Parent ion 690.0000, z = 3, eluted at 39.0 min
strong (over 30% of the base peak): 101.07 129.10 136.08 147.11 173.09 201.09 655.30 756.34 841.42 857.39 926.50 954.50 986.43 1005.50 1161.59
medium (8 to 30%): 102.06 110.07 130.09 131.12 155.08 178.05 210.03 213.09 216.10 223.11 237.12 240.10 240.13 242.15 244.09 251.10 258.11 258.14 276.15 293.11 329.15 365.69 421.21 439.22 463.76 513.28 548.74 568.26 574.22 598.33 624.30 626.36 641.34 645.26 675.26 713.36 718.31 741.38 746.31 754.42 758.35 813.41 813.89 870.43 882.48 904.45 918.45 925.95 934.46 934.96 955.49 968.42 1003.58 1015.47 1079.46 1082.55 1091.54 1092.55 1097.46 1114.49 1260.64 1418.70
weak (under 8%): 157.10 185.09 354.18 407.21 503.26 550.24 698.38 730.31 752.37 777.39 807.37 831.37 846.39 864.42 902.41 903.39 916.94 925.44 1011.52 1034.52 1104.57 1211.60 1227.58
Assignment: AEQIRDQIQETTSEYEK
Reliability: 99%
Modifications: none
Theoretical neutral mass: 2066.9756 Da
Mass error: +1.2 ppm
Bonds covered: 15 of 16
Precursor neutral mass: 2066.978 Da
Peak annotations: 147.11 (y1), 276.15 (y2), 439.22 (y3), 568.26 (y4), 655.30 (y5), 756.34 (y6), 857.39 (y7), 986.43 (y8), 1114.49 (y9), 1227.58 (y10), 813.89 (y13(2+)), 870.43 (y14(2+)), 934.46 (y15(2+)), 201.09 (b2), 329.15 (b3), 598.33 (b5), 713.36 (b6), 841.42 (b7), 421.21 (b7(2+)), 954.50 (b8), 1082.55 (b9), 1211.60 (b10), 129.10 (y1-H2O), 130.09 (y1-NH3), 258.14 (y2-H2O), 968.42 (y8-H2O), 1097.46 (y9-NH3), 548.74 (y9-H2O(2+)), 925.44 (y15-H2O(2+)), 925.95 (y15-NH3(2+)), 173.09 (a2), 926.50 (a8), 216.10 (int DQ-CO), 240.10 (int EQ-H2O), 242.15 (int QI), 244.09 (int DQ), 258.11 (int EQ), 293.11 (int EY), 513.28 (int QIRD), 101.07 (imm. Q), 102.06 (imm. E), 136.08 (imm. Y), 934.96 (y15(2+) 13C)

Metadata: The digesting enzyme was trypsin. Acquired on Q Exactive with HCD.